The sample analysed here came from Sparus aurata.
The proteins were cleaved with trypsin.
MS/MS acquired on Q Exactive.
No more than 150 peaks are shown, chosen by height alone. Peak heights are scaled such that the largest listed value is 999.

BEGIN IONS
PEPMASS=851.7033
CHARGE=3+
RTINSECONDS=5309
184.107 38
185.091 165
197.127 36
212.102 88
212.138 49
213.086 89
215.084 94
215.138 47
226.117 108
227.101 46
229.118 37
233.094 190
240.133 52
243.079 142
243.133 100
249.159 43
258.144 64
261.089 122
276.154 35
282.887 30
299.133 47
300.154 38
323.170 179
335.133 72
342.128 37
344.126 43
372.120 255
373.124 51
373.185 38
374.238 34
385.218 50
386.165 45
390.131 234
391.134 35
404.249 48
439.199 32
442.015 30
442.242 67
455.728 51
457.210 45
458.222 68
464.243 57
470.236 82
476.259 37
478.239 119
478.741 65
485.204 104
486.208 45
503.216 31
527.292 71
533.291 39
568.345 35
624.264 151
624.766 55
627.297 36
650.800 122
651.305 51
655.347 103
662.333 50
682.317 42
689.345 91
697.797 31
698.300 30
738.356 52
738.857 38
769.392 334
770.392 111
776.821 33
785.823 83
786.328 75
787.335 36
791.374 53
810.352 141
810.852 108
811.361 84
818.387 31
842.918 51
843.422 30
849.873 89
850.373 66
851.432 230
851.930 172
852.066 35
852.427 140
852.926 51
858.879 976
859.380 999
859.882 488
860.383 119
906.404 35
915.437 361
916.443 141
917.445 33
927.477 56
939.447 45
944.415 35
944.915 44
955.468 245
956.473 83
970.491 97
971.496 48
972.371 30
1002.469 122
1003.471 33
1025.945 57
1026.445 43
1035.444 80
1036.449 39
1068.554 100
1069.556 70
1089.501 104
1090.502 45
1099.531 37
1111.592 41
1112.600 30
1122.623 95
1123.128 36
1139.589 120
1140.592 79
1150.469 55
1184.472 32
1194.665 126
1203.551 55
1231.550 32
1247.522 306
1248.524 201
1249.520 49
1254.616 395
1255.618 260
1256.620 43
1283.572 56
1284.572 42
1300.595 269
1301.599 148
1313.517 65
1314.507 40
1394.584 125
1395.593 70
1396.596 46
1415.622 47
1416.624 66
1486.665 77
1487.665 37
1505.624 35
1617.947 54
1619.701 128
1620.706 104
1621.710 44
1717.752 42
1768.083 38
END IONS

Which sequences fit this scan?
EMELYGNPPQFPDEDEEEKEK, very high, 99%

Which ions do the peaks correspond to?
276.154 y2, 404.249 y3, 533.291 y4, 662.333 y5, 791.374 y6, 906.404 y7, 1035.444 y8, 1150.469 y9, 1247.522 y10, 624.264 y10++, 1394.584 y11, 697.797 y11++, 1619.701 y13, 810.352 y13++, 858.879 y14++, 944.415 y16++, 1025.945 y17++, 261.089 b2, 390.131 b3, 503.216 b4, 258.144 y2-H2O, 1505.624 y12-NH3, 849.873 y14-H2O++, 243.079 b2-H2O, 372.120 b3-H2O, 485.204 b4-H2O, 233.094 a2, 323.170 internal-PPQ, 335.133 internal-YGN, 342.128 internal-PDE, 373.185 internal-PQF, 470.236 internal-PPQF, 682.317 internal-PPQFPD, 373.124 b3-H2O M+1, 391.134 b3 M+1, 486.208 b4-H2O M+1, 624.766 y10++ M+1, 698.300 y11++ M+1, 810.852 y13++ M+1, 850.373 y14-H2O++ M+1, 859.380 y14++ M+1, 859.882 y14++ M+2, 860.383 y14++ M+3, 944.915 y16++ M+1, 1026.445 y17++ M+1, 1036.449 y8 M+1, 1248.524 y10 M+1, 1249.520 y10 M+2, 1395.593 y11 M+1, 1396.596 y11 M+2, 1620.706 y13 M+1, 1621.710 y13 M+2

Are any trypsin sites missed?
Cleavage was missed after K19, for a total of 1.